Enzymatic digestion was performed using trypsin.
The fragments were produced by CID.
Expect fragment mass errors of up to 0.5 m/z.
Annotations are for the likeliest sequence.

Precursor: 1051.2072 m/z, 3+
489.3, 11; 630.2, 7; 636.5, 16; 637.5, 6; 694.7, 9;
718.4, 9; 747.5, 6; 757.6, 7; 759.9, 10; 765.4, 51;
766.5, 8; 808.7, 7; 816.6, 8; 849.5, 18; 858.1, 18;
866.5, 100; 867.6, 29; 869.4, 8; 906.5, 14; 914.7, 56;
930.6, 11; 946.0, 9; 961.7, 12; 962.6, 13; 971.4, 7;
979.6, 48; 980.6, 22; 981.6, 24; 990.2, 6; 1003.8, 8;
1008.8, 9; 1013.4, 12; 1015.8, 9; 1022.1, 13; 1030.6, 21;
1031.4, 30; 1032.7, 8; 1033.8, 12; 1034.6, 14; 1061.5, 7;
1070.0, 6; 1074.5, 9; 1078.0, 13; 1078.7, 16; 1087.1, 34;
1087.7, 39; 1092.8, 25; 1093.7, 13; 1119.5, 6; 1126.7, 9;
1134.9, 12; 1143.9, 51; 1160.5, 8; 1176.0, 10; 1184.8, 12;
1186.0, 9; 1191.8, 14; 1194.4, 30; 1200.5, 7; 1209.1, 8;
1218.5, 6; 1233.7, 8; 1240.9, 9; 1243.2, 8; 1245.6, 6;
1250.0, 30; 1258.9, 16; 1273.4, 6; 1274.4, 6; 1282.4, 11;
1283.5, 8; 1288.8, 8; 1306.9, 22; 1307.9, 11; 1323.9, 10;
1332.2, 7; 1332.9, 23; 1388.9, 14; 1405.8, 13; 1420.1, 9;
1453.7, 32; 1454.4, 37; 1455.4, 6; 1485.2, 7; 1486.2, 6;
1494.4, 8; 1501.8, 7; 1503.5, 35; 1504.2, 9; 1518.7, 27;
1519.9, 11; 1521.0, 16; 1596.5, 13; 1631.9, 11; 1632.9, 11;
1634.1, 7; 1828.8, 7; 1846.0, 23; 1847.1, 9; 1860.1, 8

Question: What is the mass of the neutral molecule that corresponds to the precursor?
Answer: Taking the proton mass 1.00728 off the m/z and then multiplying by 3 gives 3150.600 Da.

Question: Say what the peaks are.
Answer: y4 = 489.3, y5 +F = 636.5, y6 +E = 765.4, y7 +T = 866.5, y8 +L = 979.6, y10 +VI = 1191.8, y11 +D = 1306.9, y13 +TI = 1521.0, y23^2 = 1282.4, b6 = 718.4, b9 +NAQ = 1031.4, b13 = 1405.8, b14 +I = 1518.7, b14^2 = 759.9, b15 +L = 1631.9, b15^2 = 816.6, b17 +TI = 1846.0, b19^2 +DV = 1030.6, b20^2 +I = 1087.1, b21^2 +L = 1143.9, b22^2 +T = 1194.4, b23^2 +E = 1258.9, b24^2 +F = 1332.2, b26^2 +NE = 1453.7, b27^2 +V = 1503.5, y6-H2O = 747.5, y7-NH3 = 849.5, y11-H2O = 1288.8, y14-H2O^2 = 808.7, y18-H2O^2 = 1008.8, y23-H2O^2 = 1273.4, b14-NH3 = 1501.8, b16-H2O^2 = 858.1, b17-H2O^2 = 914.7, b21-H2O^2 = 1134.9, y5+i = 637.5, y6+i = 766.5, y7+i = 867.6, y8+i = 980.6, y11+i = 1307.9, b15+i = 1632.9, b17+i = 1847.1

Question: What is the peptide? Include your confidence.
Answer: M(ox)TNLLENAQSGTEILTIDVILTEFNEVK
Match probability: 0.99

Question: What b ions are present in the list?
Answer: b6, b9, b13, b14, b15, b17, b19, b20, b21, b22, b23, b24, b26 and b27.